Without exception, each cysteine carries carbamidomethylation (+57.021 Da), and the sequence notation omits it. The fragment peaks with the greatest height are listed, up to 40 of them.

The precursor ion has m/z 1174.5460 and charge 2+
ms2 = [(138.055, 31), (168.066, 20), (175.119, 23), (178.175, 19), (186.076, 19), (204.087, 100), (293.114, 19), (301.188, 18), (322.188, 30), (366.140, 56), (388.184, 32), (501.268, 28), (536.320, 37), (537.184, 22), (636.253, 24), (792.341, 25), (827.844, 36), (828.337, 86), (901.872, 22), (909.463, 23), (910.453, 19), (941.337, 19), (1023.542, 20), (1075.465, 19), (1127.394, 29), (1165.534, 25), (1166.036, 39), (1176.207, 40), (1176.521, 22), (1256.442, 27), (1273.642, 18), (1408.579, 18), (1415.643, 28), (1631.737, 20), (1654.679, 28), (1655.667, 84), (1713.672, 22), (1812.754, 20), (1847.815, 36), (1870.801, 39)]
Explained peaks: y1 = 175.119, y2 = 322.188, y4 = 536.320, y7 = 910.453, y8 = 1023.542, y10 = 1273.642, y13 = 1631.737, y15 = 1847.815, b4 = 388.184, b5 = 501.268, b10 = 1075.465, b16 = 1812.754, p-H2O^2 = 1165.534, p-NH3^2 = 1166.036
Proposed sequence: SSNVLSEDQDSYLCN[Deamidated]VTLFR [85%]
Modifications: deamidation on N15; Formula: C99H154N26O38S; Precursor mass error: +5.8 ppm; Bond coverage: 9 of 19; Order not fixed by the main ion series: S1-V4, S6-E7, D8-D10, S11-Y12, C14-V16, T17-L18

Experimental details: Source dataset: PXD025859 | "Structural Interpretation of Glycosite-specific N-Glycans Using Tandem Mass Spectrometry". Sample details: organism: Mus musculus; material: brain; treatment: sialidase. The digesting enzyme was trypsin. Mass spectrometer Orbitrap Fusion Lumos, fragmentation HCD.